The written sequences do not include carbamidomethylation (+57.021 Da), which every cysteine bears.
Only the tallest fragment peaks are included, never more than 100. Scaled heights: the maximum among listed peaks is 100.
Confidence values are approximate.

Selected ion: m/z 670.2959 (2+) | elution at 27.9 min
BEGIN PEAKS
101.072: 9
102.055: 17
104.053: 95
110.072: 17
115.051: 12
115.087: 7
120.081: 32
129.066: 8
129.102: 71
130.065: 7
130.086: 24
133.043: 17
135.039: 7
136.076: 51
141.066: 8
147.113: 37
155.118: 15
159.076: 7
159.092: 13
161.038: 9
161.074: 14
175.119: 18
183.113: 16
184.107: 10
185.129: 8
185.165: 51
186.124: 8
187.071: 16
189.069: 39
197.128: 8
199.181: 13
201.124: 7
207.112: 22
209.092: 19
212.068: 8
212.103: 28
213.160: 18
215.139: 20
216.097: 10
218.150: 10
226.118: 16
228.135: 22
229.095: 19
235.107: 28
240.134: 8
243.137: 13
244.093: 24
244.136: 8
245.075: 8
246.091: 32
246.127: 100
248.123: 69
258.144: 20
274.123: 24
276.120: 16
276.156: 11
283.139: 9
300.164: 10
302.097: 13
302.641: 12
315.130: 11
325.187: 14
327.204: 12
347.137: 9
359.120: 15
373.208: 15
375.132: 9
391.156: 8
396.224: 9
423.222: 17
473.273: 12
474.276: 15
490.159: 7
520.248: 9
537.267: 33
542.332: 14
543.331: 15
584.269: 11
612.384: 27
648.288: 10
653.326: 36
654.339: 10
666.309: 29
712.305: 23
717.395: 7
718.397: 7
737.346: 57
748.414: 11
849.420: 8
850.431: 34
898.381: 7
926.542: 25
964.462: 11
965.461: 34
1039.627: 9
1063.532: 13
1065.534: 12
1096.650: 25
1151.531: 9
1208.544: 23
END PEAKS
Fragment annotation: 104.053 imm. M | 129.102 y1-18 | 737.346 y6 | 189.069 b2 | 147.113 y1 | 965.461 y8 | 850.431 y7 | 537.267 y4 | 246.091 b3 | 120.081 imm. F | 666.309 y5 | 244.093 internal GGE | 130.086 y1-17 | 1208.544 y11 | 258.144 y2-18 | 423.222 y3 | 102.055 imm. E | 359.120 internal GGED | 161.074 a2 | 302.097 internal GED | 276.156 y2 | 315.130 internal AEN | 347.137 a4 | 1151.531 y10 | 375.132 b4 | 490.159 b5
Call: MGGEDLAENFEK, near certain, 99%
Modifications: none; Calculated mass: 1338.5762 Da; Precursor error: +0.8 ppm; Matched intensity: 37%; Bonds covered: 11 of 11; Residues whose order the peaks leave open: none

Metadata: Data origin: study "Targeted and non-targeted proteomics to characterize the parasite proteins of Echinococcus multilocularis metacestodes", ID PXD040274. Origin (species): Echinococcus multilocularis. Experimental condition: material: metacestode vesicle tissue; method: nanoLC C18, Q Exactive, data-dependent label-free. Protease: trypsin. Precursors were fragmented using HCD.